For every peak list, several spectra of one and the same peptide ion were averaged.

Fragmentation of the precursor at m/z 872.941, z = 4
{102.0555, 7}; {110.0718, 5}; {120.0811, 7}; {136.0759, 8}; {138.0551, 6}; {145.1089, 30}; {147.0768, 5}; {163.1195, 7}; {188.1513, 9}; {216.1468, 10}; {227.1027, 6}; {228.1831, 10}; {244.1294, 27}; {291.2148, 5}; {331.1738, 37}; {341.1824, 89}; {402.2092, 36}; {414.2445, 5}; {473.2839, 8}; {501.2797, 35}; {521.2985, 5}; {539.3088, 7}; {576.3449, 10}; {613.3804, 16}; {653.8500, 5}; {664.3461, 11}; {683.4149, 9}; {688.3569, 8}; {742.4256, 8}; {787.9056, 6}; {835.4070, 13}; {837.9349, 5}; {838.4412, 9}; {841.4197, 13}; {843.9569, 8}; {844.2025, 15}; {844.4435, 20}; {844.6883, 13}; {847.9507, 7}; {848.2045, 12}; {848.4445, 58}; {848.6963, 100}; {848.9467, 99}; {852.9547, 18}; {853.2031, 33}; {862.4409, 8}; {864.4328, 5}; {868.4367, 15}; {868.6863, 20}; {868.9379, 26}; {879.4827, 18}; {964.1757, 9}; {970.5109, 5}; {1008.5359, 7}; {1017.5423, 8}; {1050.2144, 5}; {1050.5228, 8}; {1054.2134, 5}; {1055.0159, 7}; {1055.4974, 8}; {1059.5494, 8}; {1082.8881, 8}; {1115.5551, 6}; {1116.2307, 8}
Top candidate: [iTRAQ4plex]-ADAVYTGLNTRS[Phospho]QETYETLK[iTRAQ4plex]HEK[iTRAQ4plex]PPQ
Chance of being right: 40%
Other contenders: [iTRAQ4plex]-ADAVYT[Phospho]GLNTRSQETYETLK[iTRAQ4plex]HEK[iTRAQ4plex]PPQ, probability 30%; [iTRAQ4plex]-ADAVYTGLNTRSQETY[Phospho]ETLK[iTRAQ4plex]HEK[iTRAQ4plex]PPQ, probability 15%; [iTRAQ4plex]-ADAVYTGLNTRSQET[Phospho]YETLK[iTRAQ4plex]HEK[iTRAQ4plex]PPQ, probability 5%
Same sequence; the site is what is uncertain.
Peak labels under the best match:
{102.0555, 7} immonium E; {110.0718, 5} immonium H; {120.0811, 7} ?; {136.0759, 8} immonium Y; {138.0551, 6} ?; {145.1089, 30} intact tag; {147.0768, 5} y1; {163.1195, 7} ?; {188.1513, 9} a1; {216.1468, 10} b1; {227.1027, 6} y2-NH3; {228.1831, 10} ?; {244.1294, 27} y2; {291.2148, 5} ?; {331.1738, 37} b2; {341.1824, 89} y3; {402.2092, 36} b3; {414.2445, 5} ?; {473.2839, 8} a4; {501.2797, 35} b4; {521.2985, 5} int. K[iTRAQ4plex]HE-H2O; {539.3088, 7} int. K[iTRAQ4plex]HE; {576.3449, 10} y7 2+; {613.3804, 16} y4; {653.8500, 5} b11 2+; {664.3461, 11} b5; {683.4149, 9} y9 2+; {688.3569, 8} b12-H3PO4 2+; {742.4256, 8} y5; {787.9056, 6} ?; {835.4070, 13} ?; {837.9349, 5} ?; {838.4412, 9} ?; {841.4197, 13} ?; {843.9569, 8} ?; {844.2025, 15} ?; {844.4435, 20} ?; {844.6883, 13} ?; {847.9507, 7} ?; {848.2045, 12} ?; {848.4445, 58} precursor-H3PO4 4+; {848.6963, 100} precursor-H3PO4 4+ iso1; {848.9467, 99} precursor-H3PO4 4+ iso2; {852.9547, 18} ?; {853.2031, 33} ?; {862.4409, 8} ?; {864.4328, 5} ?; {868.4367, 15} precursor-H2O 4+; {868.6863, 20} precursor-NH3 4+; {868.9379, 26} precursor-NH3 4+ iso1; {879.4827, 18} y6; {964.1757, 9} ?; {970.5109, 5} ?; {1008.5359, 7} y14 2+; {1017.5423, 8} ?; {1050.2144, 5} ?; {1050.5228, 8} ?; {1054.2134, 5} ?; {1055.0159, 7} ?; {1055.4974, 8} ?; {1059.5494, 8} ?; {1082.8881, 8} ?; {1115.5551, 6} ?; {1116.2307, 8} ?

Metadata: In terms of species, the sample is from Mus musculus. The technique used to fragment the peptides was HCD.